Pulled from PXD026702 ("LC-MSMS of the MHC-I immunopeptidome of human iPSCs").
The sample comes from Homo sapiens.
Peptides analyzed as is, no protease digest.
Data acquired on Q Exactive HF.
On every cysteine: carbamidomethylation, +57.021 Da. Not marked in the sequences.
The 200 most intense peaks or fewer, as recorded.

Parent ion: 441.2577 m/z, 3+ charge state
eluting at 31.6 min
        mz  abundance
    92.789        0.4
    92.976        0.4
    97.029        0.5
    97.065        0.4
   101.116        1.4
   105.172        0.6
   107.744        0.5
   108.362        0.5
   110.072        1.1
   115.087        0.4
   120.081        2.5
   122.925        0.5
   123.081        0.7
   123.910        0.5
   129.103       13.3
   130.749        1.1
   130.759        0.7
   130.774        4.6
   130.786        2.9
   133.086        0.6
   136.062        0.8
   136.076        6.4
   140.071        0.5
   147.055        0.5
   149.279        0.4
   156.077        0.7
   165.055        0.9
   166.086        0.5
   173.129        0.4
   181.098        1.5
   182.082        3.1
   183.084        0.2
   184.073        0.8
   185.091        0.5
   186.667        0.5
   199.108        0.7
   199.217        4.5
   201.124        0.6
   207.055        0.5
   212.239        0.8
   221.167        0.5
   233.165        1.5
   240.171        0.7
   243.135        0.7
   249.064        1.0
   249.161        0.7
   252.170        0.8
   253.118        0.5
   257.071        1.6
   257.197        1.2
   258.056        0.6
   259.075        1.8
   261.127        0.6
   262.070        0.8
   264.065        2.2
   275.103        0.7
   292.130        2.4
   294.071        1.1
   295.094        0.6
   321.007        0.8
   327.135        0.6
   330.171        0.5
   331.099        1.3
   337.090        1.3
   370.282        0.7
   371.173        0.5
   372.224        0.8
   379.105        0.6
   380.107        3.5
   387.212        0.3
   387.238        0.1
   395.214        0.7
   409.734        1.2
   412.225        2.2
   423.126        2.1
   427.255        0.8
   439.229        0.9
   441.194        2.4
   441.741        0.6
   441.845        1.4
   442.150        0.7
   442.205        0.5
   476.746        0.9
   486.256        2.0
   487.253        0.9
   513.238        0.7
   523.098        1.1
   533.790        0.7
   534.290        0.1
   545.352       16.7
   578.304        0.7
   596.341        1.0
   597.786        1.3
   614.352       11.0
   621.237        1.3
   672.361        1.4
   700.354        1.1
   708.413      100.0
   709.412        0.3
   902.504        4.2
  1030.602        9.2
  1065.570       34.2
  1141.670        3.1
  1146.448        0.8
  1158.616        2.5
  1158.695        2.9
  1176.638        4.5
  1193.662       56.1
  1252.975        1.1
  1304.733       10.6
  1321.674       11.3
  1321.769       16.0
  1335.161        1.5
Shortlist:
1. KKLEDIRTRY | 99%
Molecular formula: C58H100N18O17; Calculated mass: 1320.7514 Da; Error: -0.1 ppm; Explained intensity: 60%; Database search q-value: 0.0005; Source protein: Splicing factor 3B subunit 3 (SF3B3, Q15393); Protein's organism: Homo sapiens; Measured neutral mass: 1320.751 Da; Stretches of unproven order: I6-R7, T8-R9
Identified fragments:
182.082,y(1)
439.229,y(3)
708.413,y(5)
412.225,y(6)++
476.746,y(7)++
1065.570,y(8)
1193.662,y(9)
257.197,b(2)
129.103,b(2)++
370.282,b(3)
614.352,b(5)
578.304,y(4)-NH3
1176.638,y(9)-NH3
240.171,b(2)-NH3
596.341,b(5)-H2O
243.135,internal LE
486.256,internal KLED
136.076,immonium Y
183.084,y(1) isotope
709.412,y(5) isotope